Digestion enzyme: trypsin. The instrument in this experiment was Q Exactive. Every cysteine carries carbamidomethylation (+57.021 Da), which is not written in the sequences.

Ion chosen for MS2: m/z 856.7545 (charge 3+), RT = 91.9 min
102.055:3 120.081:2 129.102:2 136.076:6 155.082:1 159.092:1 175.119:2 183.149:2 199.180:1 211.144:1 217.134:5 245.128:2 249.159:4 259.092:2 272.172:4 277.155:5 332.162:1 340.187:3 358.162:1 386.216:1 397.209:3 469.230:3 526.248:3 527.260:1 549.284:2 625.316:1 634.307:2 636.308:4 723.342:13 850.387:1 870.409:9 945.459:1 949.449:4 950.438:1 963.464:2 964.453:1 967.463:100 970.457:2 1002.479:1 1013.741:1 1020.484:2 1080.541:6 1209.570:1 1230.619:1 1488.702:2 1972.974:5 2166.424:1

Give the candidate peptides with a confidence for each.
1. IYLN[Deamidated]ETEVGPLEELPFSSYNPR, high, 95%

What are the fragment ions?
{"imm. E": 102.055, "imm. F": 120.081, "imm. Y": 136.076, "int GP": 155.082, "y1": 175.119, "int PL-CO": 183.149, "int PL": 211.144, "int PF-CO": 217.134, "int PF": 245.128, "a2": 249.159, "int EE": 259.092, "y2": 272.172, "b2": 277.155, "int PFS": 332.162, "int PLE": 340.187, "int LN[Deamidated]E": 358.162, "y3": 386.216, "int GPLE": 397.209, "int PLEE": 469.230, "y4": 549.284, "b5": 634.307, "y5": 636.308, "y6": 723.342, "y7": 870.409, "b8-H2O": 945.459, "y8-H2O": 949.449, "y8-NH3": 950.438, "b8": 963.464, "y8": 967.463, "b9-H2O": 1002.479, "b9": 1020.484, "y9": 1080.541, "y10": 1209.570, "b11": 1230.619, "b13": 1488.702}